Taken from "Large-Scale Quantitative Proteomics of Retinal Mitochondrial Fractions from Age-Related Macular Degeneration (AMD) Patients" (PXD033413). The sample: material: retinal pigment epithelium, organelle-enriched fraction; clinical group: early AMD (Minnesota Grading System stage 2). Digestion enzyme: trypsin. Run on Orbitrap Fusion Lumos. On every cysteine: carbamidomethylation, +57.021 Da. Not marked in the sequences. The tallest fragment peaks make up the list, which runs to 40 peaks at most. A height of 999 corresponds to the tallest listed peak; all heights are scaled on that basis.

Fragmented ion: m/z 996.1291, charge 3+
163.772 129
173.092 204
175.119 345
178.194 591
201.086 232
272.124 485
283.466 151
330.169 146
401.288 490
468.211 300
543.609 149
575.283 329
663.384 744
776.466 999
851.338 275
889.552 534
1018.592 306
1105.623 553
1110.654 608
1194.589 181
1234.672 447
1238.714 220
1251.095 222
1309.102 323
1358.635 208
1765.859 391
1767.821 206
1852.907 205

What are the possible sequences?
- EAAVDFSNYHSPSSMEESEIIFDLLR [0.99]

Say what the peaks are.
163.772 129 unassigned
173.092 204 a(2)
175.119 345 y(1)
178.194 591 unassigned
201.086 232 b(2)
272.124 485 b(3)
283.466 151 unassigned
330.169 146 unassigned
401.288 490 y(3)
468.211 300 b(5)-H2O
543.609 149 unassigned
575.283 329 unassigned
663.384 744 y(5)
776.466 999 y(6)
851.338 275 unassigned
889.552 534 y(7)
1018.592 306 y(8)
1105.623 553 y(9)
1110.654 608 unassigned
1194.589 181 unassigned
1234.672 447 y(10)
1238.714 220 unassigned
1251.095 222 y(21)^2
1309.102 323 unassigned
1358.635 208 unassigned
1765.859 391 y(15)
1767.821 206 unassigned
1852.907 205 y(16)

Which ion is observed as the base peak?
m/z 776.466 is labelled y(6), which refers to the last 6 residues (IFDLLR), charge 1+.

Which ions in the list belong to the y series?
y1, y3, y5, y6, y7, y8, y9, y10, y15, y16 and y21.